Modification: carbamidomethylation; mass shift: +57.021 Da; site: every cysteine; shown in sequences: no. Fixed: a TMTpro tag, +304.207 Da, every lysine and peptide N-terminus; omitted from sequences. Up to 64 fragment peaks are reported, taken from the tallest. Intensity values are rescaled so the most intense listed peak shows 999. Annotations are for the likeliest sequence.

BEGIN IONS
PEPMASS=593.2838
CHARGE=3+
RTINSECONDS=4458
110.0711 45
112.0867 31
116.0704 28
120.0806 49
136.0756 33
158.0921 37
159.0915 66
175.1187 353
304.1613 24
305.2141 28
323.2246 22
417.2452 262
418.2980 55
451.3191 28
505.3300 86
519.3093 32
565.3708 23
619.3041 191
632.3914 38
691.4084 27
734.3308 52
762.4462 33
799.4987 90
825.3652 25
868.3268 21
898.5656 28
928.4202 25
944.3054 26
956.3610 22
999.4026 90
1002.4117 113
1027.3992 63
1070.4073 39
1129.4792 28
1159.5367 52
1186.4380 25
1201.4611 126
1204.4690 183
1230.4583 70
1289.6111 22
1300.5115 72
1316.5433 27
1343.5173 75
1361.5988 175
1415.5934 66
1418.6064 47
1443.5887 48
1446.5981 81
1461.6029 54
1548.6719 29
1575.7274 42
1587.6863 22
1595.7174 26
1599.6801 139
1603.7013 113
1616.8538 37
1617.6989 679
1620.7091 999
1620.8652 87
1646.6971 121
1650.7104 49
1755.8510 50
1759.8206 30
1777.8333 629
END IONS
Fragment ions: 175.1187 = y1 +R; 304.1613 = y2 +E; 417.2452 = y3 +L; 619.3041 = y5 +SD; 734.3308 = y6 +D; 418.2980 = b1 +I; 505.3300 = b2 +S; 691.4084 = b3 +W; 762.4462 = b4 +A; 1159.5367 = b7 +ME(na)D; 1361.5988 = b9 +SD; 158.0921 = y1-NH3; 868.3268 = y7-NH3; 1070.4073 = y9-NH3; 1343.5173 = y11-NH3; 1777.8333 = precursor; 112.0867 = R-NH3 immonium; 159.0915 = W immonium; 305.2141 = whole tag
What it could be:
1. ISWAMEDSDLER + a sodium ion in place of a proton (+21.982 Da) (site open), 0.90
Source protein: Phytanoyl-CoA hydroxylase-interacting protein (Phyhip, Q568Z9); Position in protein: 22-33; Protein's organism: Rattus norvegicus

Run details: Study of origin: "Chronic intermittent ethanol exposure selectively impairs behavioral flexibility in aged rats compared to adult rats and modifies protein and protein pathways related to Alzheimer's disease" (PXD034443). Sample: Rattus norvegicus. Recorded for this sample: material: hippocampus; time: aged (70 weeks old at start); tmt mix: ethanol gavage and water gavage rats; fraction: 21. The proteins underwent trypsin digestion. Spectra were acquired on Q Exactive HF.